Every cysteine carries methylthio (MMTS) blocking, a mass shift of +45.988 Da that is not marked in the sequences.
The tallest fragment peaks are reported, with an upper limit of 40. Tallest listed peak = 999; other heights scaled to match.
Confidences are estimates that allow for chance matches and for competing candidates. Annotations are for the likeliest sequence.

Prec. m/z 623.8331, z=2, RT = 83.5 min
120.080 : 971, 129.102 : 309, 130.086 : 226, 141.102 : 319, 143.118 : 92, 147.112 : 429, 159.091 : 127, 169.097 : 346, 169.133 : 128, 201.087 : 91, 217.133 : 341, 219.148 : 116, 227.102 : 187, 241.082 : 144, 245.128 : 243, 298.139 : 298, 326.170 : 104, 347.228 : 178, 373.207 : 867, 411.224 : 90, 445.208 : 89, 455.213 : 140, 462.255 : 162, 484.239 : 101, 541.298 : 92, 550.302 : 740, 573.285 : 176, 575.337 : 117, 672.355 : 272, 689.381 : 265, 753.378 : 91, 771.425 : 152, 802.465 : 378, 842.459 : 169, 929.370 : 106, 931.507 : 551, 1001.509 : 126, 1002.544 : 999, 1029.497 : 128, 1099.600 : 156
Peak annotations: y(9) = 1002.54, imm(F) = 120.08, y(10)^2+ = 550.30, y(8) = 931.51, y(1) = 147.11, y(7) = 802.47, int(PA) = 169.10, a(2) = 217.13, int(PA-CO) = 141.10, y(1)-H2O = 129.10, int(PAE) = 298.14, y(6)-NH3 = 672.36, y(6) = 689.38, b(2) = 245.13, y(1)-NH3 = 130.09, y(3) = 347.23, y(4) = 462.26, y(10) = 1099.60, y(5) = 575.34, y(10)-H2O^2+ = 541.30, int(AE) = 201.09, int(PAEL) = 411.22, b(4) = 445.21
Peptide matches:
* FPAELNLDTVK (0.90)
Modified residues: none | Chemical formula: C57H91N13O18 | Bond coverage: 9 of 10 | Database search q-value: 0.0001 | Protein's organism: Marchantia polymorpha | Stretches of unproven order: T9-V10
Probable second peptide in the scan: EEESPVEEVAVVAEPEK, charge 3, m/z 623.97; its peaks: y(3) = 373.21, y(5) = 573.29, y(7) = 771.43, y(8) = 842.46, b(8) = 929.37

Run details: The specimen is from Marchantia polymorpha. Protein digestion was performed with trypsin. Spectra from Orbitrap Exploris 480, fragmentation method HCD.